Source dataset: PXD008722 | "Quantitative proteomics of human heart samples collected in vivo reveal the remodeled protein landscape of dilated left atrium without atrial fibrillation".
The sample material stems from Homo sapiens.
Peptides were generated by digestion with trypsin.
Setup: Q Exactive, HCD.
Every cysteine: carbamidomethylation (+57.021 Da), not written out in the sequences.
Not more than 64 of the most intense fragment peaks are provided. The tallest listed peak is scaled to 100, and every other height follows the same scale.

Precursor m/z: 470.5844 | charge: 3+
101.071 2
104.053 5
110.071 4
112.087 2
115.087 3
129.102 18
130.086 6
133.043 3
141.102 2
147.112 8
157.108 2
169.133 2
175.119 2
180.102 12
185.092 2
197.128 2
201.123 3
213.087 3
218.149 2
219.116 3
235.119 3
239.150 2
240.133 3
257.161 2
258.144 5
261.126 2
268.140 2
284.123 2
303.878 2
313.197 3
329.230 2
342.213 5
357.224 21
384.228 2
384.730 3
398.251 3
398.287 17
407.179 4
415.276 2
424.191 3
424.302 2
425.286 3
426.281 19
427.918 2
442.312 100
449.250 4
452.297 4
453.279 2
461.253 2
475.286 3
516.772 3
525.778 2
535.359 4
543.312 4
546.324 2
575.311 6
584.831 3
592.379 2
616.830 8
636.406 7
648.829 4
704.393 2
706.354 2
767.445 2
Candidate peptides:
1. LM[+15.9949]VEM[+15.9949]EKKLEK	very likely, 90%
Modifications: oxidation on M2 and oxidation on M5
Calculated mass: 1408.7306 Da
Precursor error: +0.6 ppm
Explained intensity: 21%
Bonds covered: 5 of 10
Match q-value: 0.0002
From protein: Creatine kinase M-type (CKM, P06732)
Position in protein: 359-369
Measured neutral mass: 1408.731 Da
Fragment ions: 147.112: y1, 461.253: y7++, 525.778: y8++, 575.311: y9++, 648.829: y10++, 261.126: b2, 129.102: y1-H2O, 130.086: y1-NH3, 258.144: y2-H2O, 516.772: y8-H2O++, 543.312: y9-CH4SO++, 616.830: y10-CH4SO++, 197.128: b2-CH4SO, 449.250: precursor-CH4SO+++, 104.053: imm. M